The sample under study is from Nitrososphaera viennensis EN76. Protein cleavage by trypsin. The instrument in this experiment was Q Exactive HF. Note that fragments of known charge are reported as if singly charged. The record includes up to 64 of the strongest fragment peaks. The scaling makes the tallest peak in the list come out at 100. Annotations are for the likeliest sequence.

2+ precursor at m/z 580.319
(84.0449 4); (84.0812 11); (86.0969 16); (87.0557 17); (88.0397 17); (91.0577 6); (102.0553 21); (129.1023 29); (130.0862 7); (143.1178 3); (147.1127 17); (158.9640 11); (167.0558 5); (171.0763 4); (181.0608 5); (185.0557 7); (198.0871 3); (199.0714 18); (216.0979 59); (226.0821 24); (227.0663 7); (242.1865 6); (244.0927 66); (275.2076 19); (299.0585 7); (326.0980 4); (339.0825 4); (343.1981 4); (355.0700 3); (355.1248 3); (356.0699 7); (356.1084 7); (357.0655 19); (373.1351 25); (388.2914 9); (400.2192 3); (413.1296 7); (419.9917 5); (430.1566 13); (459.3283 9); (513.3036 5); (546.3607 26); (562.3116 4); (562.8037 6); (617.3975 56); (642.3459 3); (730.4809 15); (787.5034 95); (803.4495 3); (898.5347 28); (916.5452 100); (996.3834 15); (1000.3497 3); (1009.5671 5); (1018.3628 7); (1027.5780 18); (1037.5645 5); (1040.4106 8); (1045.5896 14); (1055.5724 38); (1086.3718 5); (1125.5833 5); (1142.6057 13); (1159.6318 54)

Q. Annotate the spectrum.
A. 84.0449 (Imm-E-H2O), 84.0812 (Imm-K-NH3), 86.0969 (Imm-L/I), 87.0557 (a1), 102.0553 (Imm-E), 129.1023 (y1-H2O), 130.0862 (y1-NH3), 147.1127 (y1), 216.0979 (a2), 226.0821 (b2-H2O), 227.0663 (b2-NH3), 242.1865 (internal LK), 244.0927 (b2), 275.2076 (y2), 343.1981 (internal LASA), 355.1248 (b3-H2O), 356.1084 (b3-NH3), 373.1351 (b3), 388.2914 (y3), 413.1296 (b4-NH3), 430.1566 (b4), 459.3283 (y4), 546.3607 (y5), 617.3975 (y6), 730.4809 (y7), 787.5034 (y8), 898.5347 (y9-H2O), 916.5452 (y9), 1027.5780 (y10-H2O), 1045.5896 (y10), 1159.6318 (prec)

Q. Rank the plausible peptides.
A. NEEGLASALKK
Posterior probability: 99%
Competing matches: nothing close

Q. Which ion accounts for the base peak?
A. The peak at m/z 916.5452 is assigned to y9, which represents the last 9 residues (EGLASALKK), charge 1+.

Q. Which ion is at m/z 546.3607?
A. The m/z 546.3607 peak is y5, meaning the last 5 residues (SALKK), charge 1+.